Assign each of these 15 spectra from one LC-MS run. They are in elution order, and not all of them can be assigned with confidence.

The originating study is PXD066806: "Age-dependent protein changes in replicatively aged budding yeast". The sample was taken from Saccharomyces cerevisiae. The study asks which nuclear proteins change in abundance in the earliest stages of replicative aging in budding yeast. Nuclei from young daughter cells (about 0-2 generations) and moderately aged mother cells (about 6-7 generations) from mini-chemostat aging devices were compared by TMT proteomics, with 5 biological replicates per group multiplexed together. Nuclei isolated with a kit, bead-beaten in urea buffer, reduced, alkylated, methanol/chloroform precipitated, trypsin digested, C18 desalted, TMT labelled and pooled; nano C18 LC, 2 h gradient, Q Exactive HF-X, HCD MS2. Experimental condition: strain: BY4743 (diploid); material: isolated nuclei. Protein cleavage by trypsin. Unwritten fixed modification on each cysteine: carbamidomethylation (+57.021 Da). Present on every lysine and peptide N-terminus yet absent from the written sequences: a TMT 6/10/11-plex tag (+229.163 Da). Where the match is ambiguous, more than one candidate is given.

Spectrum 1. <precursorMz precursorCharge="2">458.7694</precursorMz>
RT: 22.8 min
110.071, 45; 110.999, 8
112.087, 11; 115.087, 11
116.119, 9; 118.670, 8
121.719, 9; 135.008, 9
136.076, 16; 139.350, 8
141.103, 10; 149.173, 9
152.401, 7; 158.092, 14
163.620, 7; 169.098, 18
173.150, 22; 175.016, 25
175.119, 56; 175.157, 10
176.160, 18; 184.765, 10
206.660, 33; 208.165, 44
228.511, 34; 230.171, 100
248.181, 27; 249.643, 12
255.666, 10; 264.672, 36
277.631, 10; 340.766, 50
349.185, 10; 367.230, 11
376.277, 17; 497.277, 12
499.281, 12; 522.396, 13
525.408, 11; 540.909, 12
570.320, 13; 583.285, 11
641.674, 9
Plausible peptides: unknown
Precursor neutral mass: 915.524 Da

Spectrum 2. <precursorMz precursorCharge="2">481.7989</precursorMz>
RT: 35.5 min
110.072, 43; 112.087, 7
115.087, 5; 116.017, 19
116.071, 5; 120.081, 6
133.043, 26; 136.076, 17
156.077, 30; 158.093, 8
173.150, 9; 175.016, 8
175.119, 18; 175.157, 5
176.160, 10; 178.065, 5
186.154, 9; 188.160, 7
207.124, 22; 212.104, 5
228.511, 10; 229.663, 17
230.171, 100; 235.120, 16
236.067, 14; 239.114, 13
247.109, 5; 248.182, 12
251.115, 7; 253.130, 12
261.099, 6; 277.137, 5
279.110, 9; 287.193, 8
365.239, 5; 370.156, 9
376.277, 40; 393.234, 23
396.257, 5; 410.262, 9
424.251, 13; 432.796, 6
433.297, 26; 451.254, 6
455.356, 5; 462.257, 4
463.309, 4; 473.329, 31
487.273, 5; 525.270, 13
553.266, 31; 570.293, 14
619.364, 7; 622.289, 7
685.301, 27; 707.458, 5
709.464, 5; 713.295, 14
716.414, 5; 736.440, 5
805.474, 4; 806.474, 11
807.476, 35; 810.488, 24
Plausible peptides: no peptide assigned
Precursor neutral mass: 961.583 Da

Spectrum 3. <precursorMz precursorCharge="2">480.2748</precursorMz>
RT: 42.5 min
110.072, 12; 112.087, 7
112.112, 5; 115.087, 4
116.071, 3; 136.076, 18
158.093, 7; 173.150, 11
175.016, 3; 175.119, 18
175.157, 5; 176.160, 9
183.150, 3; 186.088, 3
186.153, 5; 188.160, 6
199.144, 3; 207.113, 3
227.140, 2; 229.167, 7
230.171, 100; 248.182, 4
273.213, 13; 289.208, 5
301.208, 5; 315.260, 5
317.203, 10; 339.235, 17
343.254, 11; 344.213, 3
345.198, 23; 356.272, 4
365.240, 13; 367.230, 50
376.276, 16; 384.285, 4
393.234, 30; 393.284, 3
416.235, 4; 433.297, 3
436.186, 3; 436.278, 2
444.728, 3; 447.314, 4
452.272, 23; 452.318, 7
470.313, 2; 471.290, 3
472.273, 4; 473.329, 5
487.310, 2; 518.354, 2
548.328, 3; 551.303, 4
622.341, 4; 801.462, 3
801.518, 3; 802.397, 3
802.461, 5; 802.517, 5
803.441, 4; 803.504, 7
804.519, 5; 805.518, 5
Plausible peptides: none found
Precursor neutral mass: 958.535 Da

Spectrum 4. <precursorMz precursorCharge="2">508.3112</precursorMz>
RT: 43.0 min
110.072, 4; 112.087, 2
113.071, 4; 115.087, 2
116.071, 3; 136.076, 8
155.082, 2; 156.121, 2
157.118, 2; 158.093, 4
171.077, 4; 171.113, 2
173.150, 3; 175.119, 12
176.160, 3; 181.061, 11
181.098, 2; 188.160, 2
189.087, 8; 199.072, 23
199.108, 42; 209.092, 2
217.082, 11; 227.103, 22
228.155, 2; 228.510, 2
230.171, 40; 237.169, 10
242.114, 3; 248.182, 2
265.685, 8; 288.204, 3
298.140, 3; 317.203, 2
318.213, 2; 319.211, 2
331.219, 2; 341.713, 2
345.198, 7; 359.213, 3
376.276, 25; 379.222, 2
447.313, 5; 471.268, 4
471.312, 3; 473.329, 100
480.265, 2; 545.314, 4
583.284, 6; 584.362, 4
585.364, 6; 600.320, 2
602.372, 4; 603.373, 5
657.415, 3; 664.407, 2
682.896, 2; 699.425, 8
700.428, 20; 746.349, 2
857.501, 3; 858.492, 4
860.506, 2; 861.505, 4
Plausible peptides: unknown
Precursor neutral mass: 1014.608 Da

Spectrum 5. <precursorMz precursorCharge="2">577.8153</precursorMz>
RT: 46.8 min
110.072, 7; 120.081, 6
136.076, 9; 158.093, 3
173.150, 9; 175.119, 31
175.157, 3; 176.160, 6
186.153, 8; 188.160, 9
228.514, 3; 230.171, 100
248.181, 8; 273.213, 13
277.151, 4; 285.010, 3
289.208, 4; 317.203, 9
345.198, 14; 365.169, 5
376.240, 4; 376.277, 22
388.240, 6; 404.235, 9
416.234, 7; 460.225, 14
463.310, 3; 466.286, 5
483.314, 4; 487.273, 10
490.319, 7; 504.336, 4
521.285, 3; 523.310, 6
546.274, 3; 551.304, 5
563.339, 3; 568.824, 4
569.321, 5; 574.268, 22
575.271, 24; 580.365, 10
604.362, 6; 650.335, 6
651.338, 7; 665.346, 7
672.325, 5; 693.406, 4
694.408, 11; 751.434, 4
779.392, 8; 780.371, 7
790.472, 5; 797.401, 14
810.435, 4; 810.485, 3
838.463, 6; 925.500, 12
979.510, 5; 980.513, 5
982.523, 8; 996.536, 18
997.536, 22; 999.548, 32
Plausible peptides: unassigned
Precursor neutral mass: 1153.616 Da

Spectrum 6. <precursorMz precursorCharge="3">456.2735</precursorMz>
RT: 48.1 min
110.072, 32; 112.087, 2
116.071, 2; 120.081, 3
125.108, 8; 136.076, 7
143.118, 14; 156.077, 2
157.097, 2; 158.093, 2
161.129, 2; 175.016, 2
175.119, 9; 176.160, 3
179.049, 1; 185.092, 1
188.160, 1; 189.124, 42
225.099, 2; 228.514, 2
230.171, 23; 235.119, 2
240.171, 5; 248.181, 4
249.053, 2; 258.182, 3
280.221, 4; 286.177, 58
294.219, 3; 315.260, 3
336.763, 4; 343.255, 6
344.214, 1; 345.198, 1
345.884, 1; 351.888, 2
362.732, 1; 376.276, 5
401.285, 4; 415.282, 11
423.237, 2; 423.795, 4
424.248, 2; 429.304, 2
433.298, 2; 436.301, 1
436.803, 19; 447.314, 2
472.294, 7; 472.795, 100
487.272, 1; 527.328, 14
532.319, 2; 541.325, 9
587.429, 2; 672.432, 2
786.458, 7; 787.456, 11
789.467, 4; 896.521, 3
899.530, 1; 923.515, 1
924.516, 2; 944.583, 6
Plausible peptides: no confident match
Precursor neutral mass: 1365.799 Da

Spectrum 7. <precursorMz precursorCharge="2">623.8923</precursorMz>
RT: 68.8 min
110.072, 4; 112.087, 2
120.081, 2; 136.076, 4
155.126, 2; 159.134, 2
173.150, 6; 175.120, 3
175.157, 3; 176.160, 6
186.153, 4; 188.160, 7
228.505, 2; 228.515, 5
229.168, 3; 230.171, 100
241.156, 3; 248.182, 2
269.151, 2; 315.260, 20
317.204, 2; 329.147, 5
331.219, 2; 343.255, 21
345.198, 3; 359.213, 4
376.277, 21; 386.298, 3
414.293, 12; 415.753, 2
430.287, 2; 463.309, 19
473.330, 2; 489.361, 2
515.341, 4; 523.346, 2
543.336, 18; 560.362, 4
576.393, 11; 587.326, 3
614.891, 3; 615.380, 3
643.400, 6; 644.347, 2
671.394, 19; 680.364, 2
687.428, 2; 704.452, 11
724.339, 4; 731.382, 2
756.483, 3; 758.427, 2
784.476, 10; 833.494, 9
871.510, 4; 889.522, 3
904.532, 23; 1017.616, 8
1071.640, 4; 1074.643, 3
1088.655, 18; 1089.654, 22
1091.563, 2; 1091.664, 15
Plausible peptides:
1. IAEQISK, probability 45%
2. LAEQISK, probability 45%
Precursor neutral mass: 1245.770 Da
Fragment assignments for the first candidate:
110.072, 4 <?>; 112.087, 2 <?>
120.081, 2 <?>; 136.076, 4 <?>
155.126, 2 <?>; 159.134, 2 <?>
173.150, 6 <?>; 175.120, 3 <?>
175.157, 3 <?>; 176.160, 6 <?>
186.153, 4 <?>; 188.160, 7 <?>
228.505, 2 <?>; 228.515, 5 <?>
229.168, 3 <?>; 230.171, 100 <whole tag>
241.156, 3 <?>; 248.182, 2 <?>
269.151, 2 <?>; 315.260, 20 <a_1+>
317.204, 2 <?>; 329.147, 5 <int(AEQ)>
331.219, 2 <?>; 343.255, 21 <b_1+>
345.198, 3 <?>; 359.213, 4 <?>
376.277, 21 <y_1+>; 386.298, 3 <a_2+>
414.293, 12 <b_2+>; 415.753, 2 <?>
430.287, 2 <?>; 463.309, 19 <y_2+>
473.330, 2 <?>; 489.361, 2 <?>
515.341, 4 <a_3+>; 523.346, 2 <?>
543.336, 18 <b_3+>; 560.362, 4 <?>
576.393, 11 <y_3+>; 587.326, 3 <?>
614.891, 3 <p-H2O++>; 615.380, 3 <p-NH3++>
643.400, 6 <a_4+>; 644.347, 2 <?>
671.394, 19 <b_4+>; 680.364, 2 <?>
687.428, 2 <y_4-NH3+>; 704.452, 11 <y_4+>
724.339, 4 <?>; 731.382, 2 <?>
756.483, 3 <a_5+>; 758.427, 2 <?>
784.476, 10 <b_5+>; 833.494, 9 <y_5+>
871.510, 4 <b_6+>; 889.522, 3 <?>
904.532, 23 <y_6+>; 1017.616, 8 <?>
1071.640, 4 <?>; 1074.643, 3 <?>
1088.655, 18 <?>; 1089.654, 22 <?>
1091.563, 2 <?>; 1091.664, 15 <?>

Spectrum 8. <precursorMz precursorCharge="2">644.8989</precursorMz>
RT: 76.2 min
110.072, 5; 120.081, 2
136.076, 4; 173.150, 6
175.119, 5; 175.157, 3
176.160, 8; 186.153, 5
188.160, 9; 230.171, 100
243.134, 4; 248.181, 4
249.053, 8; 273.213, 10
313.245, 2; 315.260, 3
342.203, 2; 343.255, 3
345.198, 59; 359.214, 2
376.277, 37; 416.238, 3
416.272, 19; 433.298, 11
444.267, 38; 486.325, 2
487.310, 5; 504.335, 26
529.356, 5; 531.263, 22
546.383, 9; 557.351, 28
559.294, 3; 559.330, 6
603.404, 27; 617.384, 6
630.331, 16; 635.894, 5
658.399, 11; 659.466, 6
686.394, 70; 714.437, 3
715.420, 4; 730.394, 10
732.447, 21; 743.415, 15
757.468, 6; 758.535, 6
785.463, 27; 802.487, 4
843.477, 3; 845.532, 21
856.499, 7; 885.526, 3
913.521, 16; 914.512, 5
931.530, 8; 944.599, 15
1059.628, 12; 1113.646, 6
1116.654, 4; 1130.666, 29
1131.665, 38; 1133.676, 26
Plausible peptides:
1. DVLEVQK, probability 95%
Mods: only the fixed ones
Elemental formula: C52[13C]8H103N11[15N]2O17
Calculated mass: 1287.7804 Da
Source protein: Tyrosine--tRNA ligase, cytoplasmic (TYS1, P36421)
Taxon: Saccharomyces cerevisiae
Precursor neutral mass: 1287.783 Da
Fragment assignments:
110.072, 5 <?>; 120.081, 2 <?>
136.076, 4 <?>; 173.150, 6 <?>
175.119, 5 <?>; 175.157, 3 <?>
176.160, 8 <?>; 186.153, 5 <?>
188.160, 9 <?>; 230.171, 100 <whole tag>
243.134, 4 <int(LE)>; 248.181, 4 <?>
249.053, 8 <?>; 273.213, 10 <?>
313.245, 2 <?>; 315.260, 3 <?>
342.203, 2 <int(VLE)>; 343.255, 3 <?>
345.198, 59 <b_1+>; 359.214, 2 <?>
376.277, 37 <y_1+>; 416.238, 3 <?>
416.272, 19 <a_2+>; 433.298, 11 <?>
444.267, 38 <b_2+>; 486.325, 2 <y_2-H2O+>
487.310, 5 <y_2-NH3+>; 504.335, 26 <y_2+>
529.356, 5 <a_3+>; 531.263, 22 <?>
546.383, 9 <?>; 557.351, 28 <b_3+>
559.294, 3 <?>; 559.330, 6 <?>
603.404, 27 <y_3+>; 617.384, 6 <?>
630.331, 16 <?>; 635.894, 5 <p-H2O++>
658.399, 11 <a_4+>; 659.466, 6 <?>
686.394, 70 <b_4+>; 714.437, 3 <y_4-H2O+>
715.420, 4 <y_4-NH3+>; 730.394, 10 <?>
732.447, 21 <y_4+>; 743.415, 15 <?>
757.468, 6 <a_5+>; 758.535, 6 <?>
785.463, 27 <b_5+>; 802.487, 4 <?>
843.477, 3 <?>; 845.532, 21 <y_5+>
856.499, 7 <?>; 885.526, 3 <a_6+>
913.521, 16 <b_6+>; 914.512, 5 <?>
931.530, 8 <?>; 944.599, 15 <y_6+>
1059.628, 12 <?>; 1113.646, 6 <?>
1116.654, 4 <?>; 1130.666, 29 <?>
1131.665, 38 <?>; 1133.676, 26 <?>

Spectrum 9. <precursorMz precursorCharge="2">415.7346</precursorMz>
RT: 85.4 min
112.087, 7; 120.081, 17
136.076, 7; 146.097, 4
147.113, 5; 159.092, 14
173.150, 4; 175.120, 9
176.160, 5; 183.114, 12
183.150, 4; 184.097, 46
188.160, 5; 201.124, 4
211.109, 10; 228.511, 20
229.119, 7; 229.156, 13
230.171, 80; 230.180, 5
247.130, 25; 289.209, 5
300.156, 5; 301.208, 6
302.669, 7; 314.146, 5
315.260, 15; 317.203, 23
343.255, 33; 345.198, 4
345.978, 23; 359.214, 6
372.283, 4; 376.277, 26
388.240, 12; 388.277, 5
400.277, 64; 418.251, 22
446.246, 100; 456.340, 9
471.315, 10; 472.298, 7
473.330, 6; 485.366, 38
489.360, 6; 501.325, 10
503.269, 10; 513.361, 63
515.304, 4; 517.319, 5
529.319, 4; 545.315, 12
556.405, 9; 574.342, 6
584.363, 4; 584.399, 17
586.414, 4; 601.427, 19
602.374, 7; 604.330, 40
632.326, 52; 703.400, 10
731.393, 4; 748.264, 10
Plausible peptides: no peptide assigned
Precursor neutral mass: 829.455 Da

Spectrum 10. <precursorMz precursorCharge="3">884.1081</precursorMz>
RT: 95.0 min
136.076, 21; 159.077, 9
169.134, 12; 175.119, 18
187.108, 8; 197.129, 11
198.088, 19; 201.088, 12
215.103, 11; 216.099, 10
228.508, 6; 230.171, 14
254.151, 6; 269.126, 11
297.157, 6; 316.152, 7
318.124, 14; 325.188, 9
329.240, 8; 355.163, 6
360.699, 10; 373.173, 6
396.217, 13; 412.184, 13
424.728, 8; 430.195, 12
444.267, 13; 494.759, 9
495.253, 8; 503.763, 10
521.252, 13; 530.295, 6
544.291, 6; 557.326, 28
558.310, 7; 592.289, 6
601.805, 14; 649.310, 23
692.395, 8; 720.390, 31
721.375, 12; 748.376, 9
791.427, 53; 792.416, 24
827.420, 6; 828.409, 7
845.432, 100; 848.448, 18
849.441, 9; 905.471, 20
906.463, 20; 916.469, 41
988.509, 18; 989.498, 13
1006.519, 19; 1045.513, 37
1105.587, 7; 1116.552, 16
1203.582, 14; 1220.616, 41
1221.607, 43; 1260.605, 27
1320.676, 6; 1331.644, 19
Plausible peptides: no reliable match
Precursor neutral mass: 2649.302 Da

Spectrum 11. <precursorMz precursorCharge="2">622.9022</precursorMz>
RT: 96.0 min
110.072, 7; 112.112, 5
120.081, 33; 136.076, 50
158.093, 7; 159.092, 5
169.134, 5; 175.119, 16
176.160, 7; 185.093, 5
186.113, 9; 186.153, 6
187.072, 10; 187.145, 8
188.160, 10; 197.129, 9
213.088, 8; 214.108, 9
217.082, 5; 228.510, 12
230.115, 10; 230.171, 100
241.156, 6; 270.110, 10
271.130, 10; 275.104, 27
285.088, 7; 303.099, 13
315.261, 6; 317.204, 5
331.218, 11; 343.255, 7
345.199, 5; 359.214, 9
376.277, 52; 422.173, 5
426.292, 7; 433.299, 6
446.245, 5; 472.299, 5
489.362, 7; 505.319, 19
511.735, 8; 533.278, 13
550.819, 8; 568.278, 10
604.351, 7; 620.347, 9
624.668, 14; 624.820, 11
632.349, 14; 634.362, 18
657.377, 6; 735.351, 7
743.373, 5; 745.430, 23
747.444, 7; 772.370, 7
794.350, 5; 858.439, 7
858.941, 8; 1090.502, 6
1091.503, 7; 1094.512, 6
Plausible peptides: no confident match
Precursor neutral mass: 1243.790 Da

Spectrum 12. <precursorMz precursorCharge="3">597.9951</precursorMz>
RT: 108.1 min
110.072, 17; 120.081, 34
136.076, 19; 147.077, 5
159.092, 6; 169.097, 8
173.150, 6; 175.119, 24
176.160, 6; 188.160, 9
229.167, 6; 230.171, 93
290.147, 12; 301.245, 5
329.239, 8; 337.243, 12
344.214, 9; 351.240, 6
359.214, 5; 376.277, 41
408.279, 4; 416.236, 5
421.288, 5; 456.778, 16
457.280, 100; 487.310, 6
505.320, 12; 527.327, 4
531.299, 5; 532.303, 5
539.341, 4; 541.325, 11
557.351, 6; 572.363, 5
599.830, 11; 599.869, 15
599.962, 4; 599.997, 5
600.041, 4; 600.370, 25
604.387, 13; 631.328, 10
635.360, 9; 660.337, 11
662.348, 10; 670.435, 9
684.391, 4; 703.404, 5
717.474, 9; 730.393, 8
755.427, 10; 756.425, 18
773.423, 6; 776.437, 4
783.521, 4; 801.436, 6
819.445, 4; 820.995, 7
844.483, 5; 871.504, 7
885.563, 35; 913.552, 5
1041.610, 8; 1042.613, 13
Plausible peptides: no peptide assigned
Precursor neutral mass: 1790.963 Da

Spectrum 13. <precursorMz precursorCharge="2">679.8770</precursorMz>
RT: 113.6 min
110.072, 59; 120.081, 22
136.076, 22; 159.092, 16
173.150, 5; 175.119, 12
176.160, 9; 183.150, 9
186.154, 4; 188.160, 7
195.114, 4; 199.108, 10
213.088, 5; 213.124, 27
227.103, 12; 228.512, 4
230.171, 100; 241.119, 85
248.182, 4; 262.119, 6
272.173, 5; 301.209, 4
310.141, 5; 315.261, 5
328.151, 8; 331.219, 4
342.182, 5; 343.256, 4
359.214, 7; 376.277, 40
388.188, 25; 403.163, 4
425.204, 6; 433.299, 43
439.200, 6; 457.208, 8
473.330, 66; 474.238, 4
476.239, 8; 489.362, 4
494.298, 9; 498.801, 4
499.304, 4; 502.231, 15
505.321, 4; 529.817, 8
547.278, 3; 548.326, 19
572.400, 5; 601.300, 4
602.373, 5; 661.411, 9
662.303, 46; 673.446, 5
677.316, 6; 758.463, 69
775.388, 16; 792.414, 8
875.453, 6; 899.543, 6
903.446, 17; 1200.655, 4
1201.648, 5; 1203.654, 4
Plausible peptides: no confident match
Precursor neutral mass: 1357.739 Da

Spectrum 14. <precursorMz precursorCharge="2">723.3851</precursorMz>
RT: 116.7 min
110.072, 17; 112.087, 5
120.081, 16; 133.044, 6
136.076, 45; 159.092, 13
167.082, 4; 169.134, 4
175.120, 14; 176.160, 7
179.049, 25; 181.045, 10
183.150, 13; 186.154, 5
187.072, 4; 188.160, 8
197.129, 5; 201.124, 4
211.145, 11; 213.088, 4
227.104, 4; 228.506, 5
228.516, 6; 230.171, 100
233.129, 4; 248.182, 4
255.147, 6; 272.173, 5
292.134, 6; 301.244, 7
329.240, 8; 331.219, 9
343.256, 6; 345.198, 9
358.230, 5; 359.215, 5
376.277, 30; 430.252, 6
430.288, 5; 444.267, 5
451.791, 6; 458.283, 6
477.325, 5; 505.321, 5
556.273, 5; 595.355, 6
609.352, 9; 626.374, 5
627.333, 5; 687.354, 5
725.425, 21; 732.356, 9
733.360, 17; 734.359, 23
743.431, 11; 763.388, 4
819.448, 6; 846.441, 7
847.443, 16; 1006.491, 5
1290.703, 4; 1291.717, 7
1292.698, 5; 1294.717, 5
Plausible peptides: unknown
Precursor neutral mass: 1444.756 Da

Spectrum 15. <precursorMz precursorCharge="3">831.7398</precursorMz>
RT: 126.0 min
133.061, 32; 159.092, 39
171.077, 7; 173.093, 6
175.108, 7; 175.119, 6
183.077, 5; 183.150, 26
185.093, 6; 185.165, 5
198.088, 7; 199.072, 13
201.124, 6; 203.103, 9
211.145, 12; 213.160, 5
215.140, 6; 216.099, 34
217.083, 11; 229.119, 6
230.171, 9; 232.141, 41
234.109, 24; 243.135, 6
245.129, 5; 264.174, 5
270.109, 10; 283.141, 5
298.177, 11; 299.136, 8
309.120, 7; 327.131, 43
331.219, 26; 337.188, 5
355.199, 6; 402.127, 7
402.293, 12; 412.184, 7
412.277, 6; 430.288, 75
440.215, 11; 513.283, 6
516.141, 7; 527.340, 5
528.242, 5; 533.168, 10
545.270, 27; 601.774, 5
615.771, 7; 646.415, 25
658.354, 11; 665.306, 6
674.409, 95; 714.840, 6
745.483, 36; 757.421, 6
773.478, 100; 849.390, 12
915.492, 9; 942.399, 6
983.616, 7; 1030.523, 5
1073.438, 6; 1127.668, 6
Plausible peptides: unknown
Precursor neutral mass: 2492.198 Da